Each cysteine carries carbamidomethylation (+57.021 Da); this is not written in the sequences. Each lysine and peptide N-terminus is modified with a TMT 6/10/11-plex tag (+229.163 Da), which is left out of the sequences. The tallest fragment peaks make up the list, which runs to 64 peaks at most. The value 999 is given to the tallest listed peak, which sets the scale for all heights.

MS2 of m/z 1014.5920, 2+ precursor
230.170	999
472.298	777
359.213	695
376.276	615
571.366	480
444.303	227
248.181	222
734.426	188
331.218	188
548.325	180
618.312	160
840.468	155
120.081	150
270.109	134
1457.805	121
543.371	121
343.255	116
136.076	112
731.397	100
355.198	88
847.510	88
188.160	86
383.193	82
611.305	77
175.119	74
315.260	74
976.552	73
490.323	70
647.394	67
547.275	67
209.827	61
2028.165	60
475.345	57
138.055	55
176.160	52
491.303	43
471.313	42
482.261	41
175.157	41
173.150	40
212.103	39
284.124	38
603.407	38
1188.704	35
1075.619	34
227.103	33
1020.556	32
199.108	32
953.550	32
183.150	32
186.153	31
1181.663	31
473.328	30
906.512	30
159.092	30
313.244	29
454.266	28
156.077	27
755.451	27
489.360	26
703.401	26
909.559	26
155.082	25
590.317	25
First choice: EIVPGDLVEISVGDK (confidence 90%)
Modifications: only the fixed ones | Mass error: +6.8 ppm | Share of listed intensity explained: 71% | Measured neutral mass: 2027.169 Da
Annotated peaks:
  155.082 internal PG
  230.170 cleaved tag
  270.109 internal PGD
  331.218 a1
  359.213 b1
  376.276 y1
  383.193 internal PGDL
  444.303 a2
  472.298 b2
  482.261 internal PGDLV
  491.303 y2
  543.371 a3
  548.325 y3
  571.366 b3
  611.305 internal PGDLVE
  647.394 y4
  734.426 y5
  840.468 b6
  847.510 y6
  953.550 b7
  976.552 y7
  1075.619 y8
  1181.663 b9
  1188.704 y9
  1457.805 y12
  2028.165 precursor

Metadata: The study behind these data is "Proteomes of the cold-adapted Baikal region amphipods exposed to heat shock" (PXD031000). Sample conditions: organism: Eulimnogammarus verrucosus; material: whole body; mixed conditions: heat shock (24.6 °C, 24 h), control 6 °C before and after exposition, pooled reference. The proteins had been digested by trypsin. The measurements were made on Q Exactive. Fragment m/z values are singly charged equivalents where a charge could be assigned, and as recorded otherwise.